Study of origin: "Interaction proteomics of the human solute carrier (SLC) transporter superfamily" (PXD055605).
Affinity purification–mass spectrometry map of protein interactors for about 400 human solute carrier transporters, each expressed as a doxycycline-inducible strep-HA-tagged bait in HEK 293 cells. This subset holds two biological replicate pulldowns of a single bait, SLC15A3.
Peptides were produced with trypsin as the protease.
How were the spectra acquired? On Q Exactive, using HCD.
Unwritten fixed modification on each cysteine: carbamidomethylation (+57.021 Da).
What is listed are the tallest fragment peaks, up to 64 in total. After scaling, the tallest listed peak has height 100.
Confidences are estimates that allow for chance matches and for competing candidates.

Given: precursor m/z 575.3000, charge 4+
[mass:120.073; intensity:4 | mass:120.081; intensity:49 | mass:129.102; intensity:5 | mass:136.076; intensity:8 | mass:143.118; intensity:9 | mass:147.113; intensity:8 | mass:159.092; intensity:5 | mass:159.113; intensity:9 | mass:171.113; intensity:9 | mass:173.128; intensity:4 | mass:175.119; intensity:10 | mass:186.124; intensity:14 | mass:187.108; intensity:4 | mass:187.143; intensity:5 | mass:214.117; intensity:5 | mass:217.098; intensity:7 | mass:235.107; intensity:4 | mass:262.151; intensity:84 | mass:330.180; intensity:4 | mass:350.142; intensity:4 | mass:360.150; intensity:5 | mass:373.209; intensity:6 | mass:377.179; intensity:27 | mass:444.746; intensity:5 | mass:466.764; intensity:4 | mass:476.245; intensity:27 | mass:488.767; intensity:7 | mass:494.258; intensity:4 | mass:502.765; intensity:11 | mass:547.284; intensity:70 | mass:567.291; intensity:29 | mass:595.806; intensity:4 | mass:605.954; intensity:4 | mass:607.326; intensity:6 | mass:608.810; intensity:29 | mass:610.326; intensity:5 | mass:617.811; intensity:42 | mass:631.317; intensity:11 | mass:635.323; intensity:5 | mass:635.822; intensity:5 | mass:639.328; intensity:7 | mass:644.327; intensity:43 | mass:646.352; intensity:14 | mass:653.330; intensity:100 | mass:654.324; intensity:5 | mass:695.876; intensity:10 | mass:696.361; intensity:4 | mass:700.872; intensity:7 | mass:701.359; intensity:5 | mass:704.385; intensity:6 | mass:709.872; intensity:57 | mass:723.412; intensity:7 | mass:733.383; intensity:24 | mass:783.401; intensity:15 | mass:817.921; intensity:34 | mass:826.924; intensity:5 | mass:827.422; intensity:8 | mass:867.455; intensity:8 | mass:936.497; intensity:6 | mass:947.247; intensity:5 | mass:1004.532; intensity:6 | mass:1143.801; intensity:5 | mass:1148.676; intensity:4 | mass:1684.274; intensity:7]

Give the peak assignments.
175.12 = y1, 262.15 = y2, 377.18 = y3, 476.25 = y4, 547.28 = y5, 646.35 = y6, 733.38 = y7, 644.33 = y18(3+), 610.33 = b6, 723.41 = b7, 1004.53 = b10, 502.77 = b10(2+), 567.29 = b11(2+), 617.81 = b12(2+), 653.33 = b13(2+), 709.87 = b14(2+), 783.40 = b15(2+), 826.92 = b16(2+), 360.15 = y3-NH3, 639.33 = y12-NH3(2+), 494.26 = b10-NH3(2+), 608.81 = b12-H2O(2+), 700.87 = b14-H2O(2+), 701.36 = b14-NH3(2+), 817.92 = b16-H2O(2+), 143.12 = int. LG-CO, 159.11 = int. SV-CO, 171.11 = int. LG, 187.11 = int. SV, 217.10 = int. FS-H2O, 235.11 = int. FS, 120.08 = imm(F), 827.42 = b16(2+)+i

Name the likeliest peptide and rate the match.
GRGPELLGSHETALFSVAVDSR (99%)

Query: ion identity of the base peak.
m/z: 653.330 | Ion: b13(2+) | Description: the first 13 residues (GRGPELLGSHETA), charge 2+

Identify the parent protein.
Guanine nucleotide-exchange factor SEC12 (PREB, Q9HCU5), residues 356 to 377.

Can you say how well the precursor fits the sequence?
The error is -2.4 ppm relative to the theoretical m/z of 575.3014.